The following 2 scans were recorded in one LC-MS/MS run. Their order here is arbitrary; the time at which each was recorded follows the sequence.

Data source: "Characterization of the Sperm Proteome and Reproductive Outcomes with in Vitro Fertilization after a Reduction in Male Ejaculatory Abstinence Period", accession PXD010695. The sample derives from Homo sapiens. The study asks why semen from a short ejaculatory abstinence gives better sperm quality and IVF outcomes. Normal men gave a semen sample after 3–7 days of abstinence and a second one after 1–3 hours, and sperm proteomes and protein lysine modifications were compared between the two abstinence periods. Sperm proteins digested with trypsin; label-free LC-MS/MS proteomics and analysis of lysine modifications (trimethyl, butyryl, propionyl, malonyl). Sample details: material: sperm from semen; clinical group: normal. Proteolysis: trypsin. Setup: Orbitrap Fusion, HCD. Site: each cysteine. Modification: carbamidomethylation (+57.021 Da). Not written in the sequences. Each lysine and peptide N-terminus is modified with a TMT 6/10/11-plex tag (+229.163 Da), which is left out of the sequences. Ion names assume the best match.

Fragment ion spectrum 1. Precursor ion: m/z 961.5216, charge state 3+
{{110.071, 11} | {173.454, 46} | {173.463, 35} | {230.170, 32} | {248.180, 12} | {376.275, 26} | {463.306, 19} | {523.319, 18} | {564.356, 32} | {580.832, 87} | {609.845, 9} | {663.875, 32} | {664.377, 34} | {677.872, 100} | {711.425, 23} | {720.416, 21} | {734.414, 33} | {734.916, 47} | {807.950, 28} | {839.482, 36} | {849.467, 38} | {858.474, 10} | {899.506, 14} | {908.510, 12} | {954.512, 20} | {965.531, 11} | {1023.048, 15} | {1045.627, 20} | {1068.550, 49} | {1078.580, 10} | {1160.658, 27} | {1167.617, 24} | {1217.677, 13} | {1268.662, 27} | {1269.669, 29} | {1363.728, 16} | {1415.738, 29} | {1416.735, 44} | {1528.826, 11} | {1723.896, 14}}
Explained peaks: 376.28 = y1 | 463.31 = y2 | 564.36 = y3 | 711.43 = y4 | 839.48 = y5 | 954.51 = y6 | 1068.55 = y7 | 1167.62 = y8 | 1268.66 = y9 | 1415.74 = y10 | 1528.83 = y11 | 1045.63 = b5 | 523.32 = b5^2 | 1160.66 = b6 | 580.83 = b6^2 | 1217.68 = b7 | 677.87 = b8^2 | 734.41 = b9^2 | 807.95 = b10^2 | 858.47 = b11^2 | 849.47 = b11-H2O^2 | 110.07 = imm H | 230.17 = tag ion | 734.92 = b9^2 13C | 1269.67 = y9 13C | 1416.74 = y10 13C
Hits:
1. SKEIEN(deam)GHIFTVNDQFTSK 98%
RT (min): 24.0

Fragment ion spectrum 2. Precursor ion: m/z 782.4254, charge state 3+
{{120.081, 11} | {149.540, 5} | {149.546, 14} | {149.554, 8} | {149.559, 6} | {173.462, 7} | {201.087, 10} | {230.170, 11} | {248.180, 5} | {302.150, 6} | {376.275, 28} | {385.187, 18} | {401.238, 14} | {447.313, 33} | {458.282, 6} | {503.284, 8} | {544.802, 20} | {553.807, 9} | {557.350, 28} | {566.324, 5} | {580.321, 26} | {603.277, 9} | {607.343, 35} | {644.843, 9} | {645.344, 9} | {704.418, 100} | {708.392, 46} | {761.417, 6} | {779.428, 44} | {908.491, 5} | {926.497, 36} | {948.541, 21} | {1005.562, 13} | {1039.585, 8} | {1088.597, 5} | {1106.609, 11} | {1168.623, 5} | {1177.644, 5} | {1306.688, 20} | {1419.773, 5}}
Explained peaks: 376.28 = y1 | 447.31 = y2 | 607.34 = y3 | 708.39 = y4 | 779.43 = y5 | 926.50 = y6 | 1039.59 = y7 | 1168.62 = y8 | 458.28 = b2 | 557.35 = b3 | 704.42 = b4 | 948.54 = b6 | 1005.56 = b7 | 1106.61 = b8 | 1177.64 = b9 | 1306.69 = b10 | 1419.77 = b11 | 761.42 = y5-H2O | 908.49 = y6-H2O | 1088.60 = b8-H2O | 201.09 = int(AE) | 302.15 = int(PFG) | 603.28 = int(PFGTAE) | 120.08 = imm F | 230.17 = tag ion
Hits:
1. DIVFPFGTAELFATCAK 99%
RT (min): 36.4